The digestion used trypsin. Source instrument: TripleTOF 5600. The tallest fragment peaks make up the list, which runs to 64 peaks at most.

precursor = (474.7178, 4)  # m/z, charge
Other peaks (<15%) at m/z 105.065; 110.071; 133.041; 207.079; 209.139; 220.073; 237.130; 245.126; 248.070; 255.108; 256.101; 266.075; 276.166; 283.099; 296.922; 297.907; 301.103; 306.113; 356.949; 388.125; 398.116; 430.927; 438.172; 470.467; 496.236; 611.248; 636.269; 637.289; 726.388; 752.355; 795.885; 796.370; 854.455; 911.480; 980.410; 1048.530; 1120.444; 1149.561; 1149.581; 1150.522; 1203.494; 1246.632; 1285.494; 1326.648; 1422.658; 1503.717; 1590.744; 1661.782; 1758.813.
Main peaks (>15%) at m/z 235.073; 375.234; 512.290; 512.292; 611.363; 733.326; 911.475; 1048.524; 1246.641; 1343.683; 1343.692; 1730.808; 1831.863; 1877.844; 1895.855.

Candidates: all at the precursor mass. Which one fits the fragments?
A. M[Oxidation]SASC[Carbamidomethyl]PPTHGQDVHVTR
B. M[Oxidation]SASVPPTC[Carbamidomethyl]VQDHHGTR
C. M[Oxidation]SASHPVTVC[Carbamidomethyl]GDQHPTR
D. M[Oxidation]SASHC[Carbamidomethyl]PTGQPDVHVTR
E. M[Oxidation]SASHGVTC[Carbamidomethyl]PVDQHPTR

A, M[Oxidation]SASC[Carbamidomethyl]PPTHGQDVHVTR.

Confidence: near certain
Explained peaks: 110.07 -> immonium H | 207.08 -> a2 | 220.07 -> int SC[Carbamidomethyl]-CO | 235.07 -> b2 | 248.07 -> int SC[Carbamidomethyl] | 276.17 -> y2 | 306.11 -> b3 | 375.23 -> y3 | 438.17 -> int HGQD | 470.47 -> precursor-NH3(4+) | 512.29 -> y4 | 611.36 -> y5 | 726.39 -> y6 | 752.36 -> y13(2+) | 795.89 -> y14(2+) | 854.46 -> y7 | 911.48 -> y8 | 1048.53 -> y9 | 1149.58 -> y10 | 1246.63 -> y11 | 1285.49 -> b12 | 1326.65 -> y12-NH3 | 1343.68 -> y12 | 1503.72 -> y13 | 1590.74 -> y14 | 1661.78 -> y15 | 1730.81 -> y16-H2O | 1895.86 -> precursor